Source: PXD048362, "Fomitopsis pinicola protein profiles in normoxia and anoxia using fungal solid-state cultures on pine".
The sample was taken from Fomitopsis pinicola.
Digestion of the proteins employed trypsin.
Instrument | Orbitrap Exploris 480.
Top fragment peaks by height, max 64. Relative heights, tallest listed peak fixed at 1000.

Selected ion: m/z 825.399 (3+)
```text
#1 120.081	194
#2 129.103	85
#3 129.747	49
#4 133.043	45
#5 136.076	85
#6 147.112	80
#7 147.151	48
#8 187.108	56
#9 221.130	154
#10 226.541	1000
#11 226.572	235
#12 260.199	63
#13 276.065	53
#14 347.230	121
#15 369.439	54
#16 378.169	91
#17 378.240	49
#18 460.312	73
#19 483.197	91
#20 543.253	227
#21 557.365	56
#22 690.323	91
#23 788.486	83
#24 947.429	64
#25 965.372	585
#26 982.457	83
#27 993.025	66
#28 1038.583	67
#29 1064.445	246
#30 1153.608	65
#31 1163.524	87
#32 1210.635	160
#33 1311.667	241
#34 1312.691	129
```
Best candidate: RAEADFC[+57.0215]DVVTGDSYNTLLSLK - 99%
Modifications: carbamidomethylation on C7 | Molecular formula: C106H168N28O38S | Monoisotopic mass: 2473.1795 Da | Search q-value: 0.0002 | Measured neutral mass: 2473.175 Da | Order not fixed by the main ion series: R1-D5, C7-D8, S14-Y15, N16-L18
Ions assigned:
mz,ion
120.081,imm(F)
129.103,y1-H2O
133.043,imm(C(cam))
136.076,imm(Y)
147.112,y1
260.199,y2
276.065,int C[+57.0215]D
347.230,y3
460.312,y4
483.197,b8++
543.253,b5
690.323,b6
788.486,y7
965.372,b8
1038.583,y9
1064.445,b9
1153.608,y10
1163.524,b10
1210.635,y11
1311.667,y12